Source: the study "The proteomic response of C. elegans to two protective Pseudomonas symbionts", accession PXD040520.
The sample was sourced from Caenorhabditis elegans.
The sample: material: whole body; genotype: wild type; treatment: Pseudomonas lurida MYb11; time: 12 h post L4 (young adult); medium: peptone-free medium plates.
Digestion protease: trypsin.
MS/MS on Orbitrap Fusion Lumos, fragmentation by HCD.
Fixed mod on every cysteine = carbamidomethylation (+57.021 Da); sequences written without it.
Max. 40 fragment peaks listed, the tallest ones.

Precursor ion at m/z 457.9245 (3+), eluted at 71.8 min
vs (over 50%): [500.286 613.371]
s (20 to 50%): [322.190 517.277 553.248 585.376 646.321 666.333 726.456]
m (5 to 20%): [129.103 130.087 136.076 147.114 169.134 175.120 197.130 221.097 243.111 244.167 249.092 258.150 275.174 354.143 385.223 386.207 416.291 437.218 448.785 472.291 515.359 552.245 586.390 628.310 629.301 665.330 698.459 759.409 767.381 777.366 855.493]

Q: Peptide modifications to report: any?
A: Nope.

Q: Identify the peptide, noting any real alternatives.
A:
  TRLELLENQQK (99%)

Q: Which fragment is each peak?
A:
b5	613.371
b4	500.286
y5	646.321
y4	517.277
a5	585.376
b6	726.456
y5-H2O	628.310
y1	147.114
a4	472.291
y6	759.409
y2-NH3	258.150
y3-NH3	386.207
a6	698.459
y1-H2O	129.103
b7	855.493
int. NQ	243.111
y2	275.174
y3-H2O	385.223
y1-NH3	130.087

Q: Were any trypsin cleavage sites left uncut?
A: Number missed: 1, directly after R2.

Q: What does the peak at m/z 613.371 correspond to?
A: The ion b5 accounts for m/z 613.371: the first 5 residues (TRLEL), charge 1+.

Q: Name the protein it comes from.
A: ABC transporter domain-containing protein (abcf-2, G5EFG4), residues 314 to 324 (other genes whose proteins hold it: 1).